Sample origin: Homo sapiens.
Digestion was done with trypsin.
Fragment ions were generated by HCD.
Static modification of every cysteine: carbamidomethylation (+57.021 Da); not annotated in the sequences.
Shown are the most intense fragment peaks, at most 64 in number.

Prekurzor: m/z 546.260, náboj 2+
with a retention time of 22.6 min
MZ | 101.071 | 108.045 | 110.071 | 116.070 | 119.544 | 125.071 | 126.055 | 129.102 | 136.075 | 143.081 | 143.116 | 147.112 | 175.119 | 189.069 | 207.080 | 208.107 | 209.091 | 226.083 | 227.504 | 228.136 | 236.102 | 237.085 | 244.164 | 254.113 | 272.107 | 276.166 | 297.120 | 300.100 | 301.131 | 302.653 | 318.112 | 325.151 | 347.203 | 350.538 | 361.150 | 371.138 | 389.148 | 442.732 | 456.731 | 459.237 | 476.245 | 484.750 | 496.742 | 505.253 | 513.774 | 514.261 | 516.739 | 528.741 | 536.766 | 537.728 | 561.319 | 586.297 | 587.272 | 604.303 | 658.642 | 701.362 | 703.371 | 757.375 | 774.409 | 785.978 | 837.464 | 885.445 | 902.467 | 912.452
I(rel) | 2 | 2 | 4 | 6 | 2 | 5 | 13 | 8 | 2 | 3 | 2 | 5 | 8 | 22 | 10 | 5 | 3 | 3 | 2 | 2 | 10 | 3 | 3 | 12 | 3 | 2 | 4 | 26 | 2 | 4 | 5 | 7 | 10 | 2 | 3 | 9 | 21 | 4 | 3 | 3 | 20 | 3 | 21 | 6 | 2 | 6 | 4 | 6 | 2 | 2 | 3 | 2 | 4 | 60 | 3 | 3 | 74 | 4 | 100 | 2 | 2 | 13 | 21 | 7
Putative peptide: [+42.0106]-M[+15.9949]QAVQEATR
Confidence: confident
Share of listed intensity explained: 68% | Cleavages seen: 8 of 8 | Protein match: Plectin (PLEC, Q15149) | Location: 2453-2461 | Organism: Homo sapiens | Precursor neutral mass: 1090.505 Da
Ion assignments:
- y1, 175.12
- y2, 276.17
- y3, 347.20
- y4, 476.25
- y5, 604.30
- y5²⁺, 302.65
- y6, 703.37
- y7, 774.41
- y8, 902.47
- b2, 318.11
- b3, 389.15
- y5-H2O, 586.30
- y5-NH3, 587.27
- y7-NH3, 757.38
- y8-NH3, 885.45
- y8-H2O²⁺, 442.73
- b2-CH4SO, 254.11
- b2-H2O, 300.10
- b3-CH4SO, 325.15
- b3-H2O, 371.14
- a3, 361.15
- precursor-CH4SO²⁺, 514.26
- Imm-Q, 101.07